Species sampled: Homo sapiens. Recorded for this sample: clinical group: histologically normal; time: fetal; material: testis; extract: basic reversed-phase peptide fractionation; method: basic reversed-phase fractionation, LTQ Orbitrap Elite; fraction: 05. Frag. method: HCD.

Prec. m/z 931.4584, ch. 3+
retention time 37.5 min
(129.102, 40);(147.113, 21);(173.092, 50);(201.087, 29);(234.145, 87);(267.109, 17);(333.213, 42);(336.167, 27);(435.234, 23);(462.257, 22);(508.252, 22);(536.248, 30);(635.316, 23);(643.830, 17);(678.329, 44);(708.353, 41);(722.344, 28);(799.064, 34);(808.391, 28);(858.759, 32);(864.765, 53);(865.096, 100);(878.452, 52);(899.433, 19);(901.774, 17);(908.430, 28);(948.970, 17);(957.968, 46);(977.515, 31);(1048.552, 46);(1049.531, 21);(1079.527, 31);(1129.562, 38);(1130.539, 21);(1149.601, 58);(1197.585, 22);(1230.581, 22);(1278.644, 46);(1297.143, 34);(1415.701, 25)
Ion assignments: 129.10 = y1-18, 147.11 = y1, 173.09 = a2, 201.09 = b2, 234.15 = y2, 267.11 = int. EH, 333.21 = y3, 336.17 = int. PTH, 435.23 = int. PTHV, 462.26 = y4, 508.25 = a5, 536.25 = b5, 635.32 = b6, 678.33 = y6, 708.35 = y13(2+), 864.77 = y23(3+), 865.10 = y23(3+) iso1, 878.45 = y8, 899.43 = b16-18(2+), 908.43 = b16(2+), 957.97 = b17(2+), 977.52 = y9, 1048.55 = y10, 1079.53 = y19(2+), 1149.60 = y11, 1197.59 = y21(2+), 1230.58 = b22(2+), 1278.64 = y12, 1415.70 = y13
Top candidate: AEPTHVNEEKLEHETAVTVSEEVSK (prob. 99%)
PTMs: none; Chemical formula: C118H190N32O46; Monoisotopic mass: 2791.3512 Da; Explained intensity: 79%; Bonds covered: 15 of 24; From protein: A-kinase anchor protein 12 (AKAP12, Q02952); Protein's organism: Homo sapiens; Precursor neutral mass: 2791.353 Da